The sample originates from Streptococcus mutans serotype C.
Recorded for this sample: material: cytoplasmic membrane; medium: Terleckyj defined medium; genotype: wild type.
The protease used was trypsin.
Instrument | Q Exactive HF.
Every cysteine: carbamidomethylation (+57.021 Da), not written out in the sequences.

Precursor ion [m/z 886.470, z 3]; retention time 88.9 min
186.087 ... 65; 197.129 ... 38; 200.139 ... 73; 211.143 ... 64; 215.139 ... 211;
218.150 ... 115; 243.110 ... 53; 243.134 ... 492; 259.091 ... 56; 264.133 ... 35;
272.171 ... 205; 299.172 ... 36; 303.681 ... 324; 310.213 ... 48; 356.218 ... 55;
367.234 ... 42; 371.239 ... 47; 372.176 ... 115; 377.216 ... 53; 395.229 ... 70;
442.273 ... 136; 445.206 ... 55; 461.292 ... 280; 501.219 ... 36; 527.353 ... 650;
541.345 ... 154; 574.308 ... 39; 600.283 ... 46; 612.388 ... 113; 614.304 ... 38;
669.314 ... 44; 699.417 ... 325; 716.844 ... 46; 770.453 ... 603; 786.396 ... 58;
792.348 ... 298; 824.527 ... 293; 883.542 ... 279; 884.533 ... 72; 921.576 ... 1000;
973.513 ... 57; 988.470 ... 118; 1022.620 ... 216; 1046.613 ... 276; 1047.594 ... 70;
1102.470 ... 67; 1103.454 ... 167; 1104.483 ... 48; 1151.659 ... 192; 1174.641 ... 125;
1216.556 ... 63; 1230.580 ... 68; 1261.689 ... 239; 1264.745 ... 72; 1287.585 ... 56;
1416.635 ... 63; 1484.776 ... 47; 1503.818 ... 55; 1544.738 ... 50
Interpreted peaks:
- y2 +AK, 218.150
- y5 +PLV, 527.353
- y8 +PSI, 824.527
- y9 +P, 921.576
- y9^2+, 461.292
- y10 +T, 1022.620
- y11 +E, 1151.659
- y12 +L, 1264.745
- b7, 792.348
- b8^2+ +P, 445.206
- b9 +V, 988.470
- b12 +GQG, 1230.580
- y2-18, 200.139
- int GQG, 243.110
- int PLV, 310.213
- int TFK, 377.216
- int PPSI, 395.229
Rank 1: ATFKDDNPVGQGYLETPPSIPLVAK (good, 90%)
Elemental formula: C121H189N29O38
Bond coverage: 11 of 24
From protein: serine-type D-Ala-D-Ala carboxypeptidase (dacA, Q8DW26)
Organism: Streptococcus mutans
Observed mass: 2656.388 Da
Order not shown by the fragments: A1-N7, G10-G12, P18-I20, P21-V23, A24-K25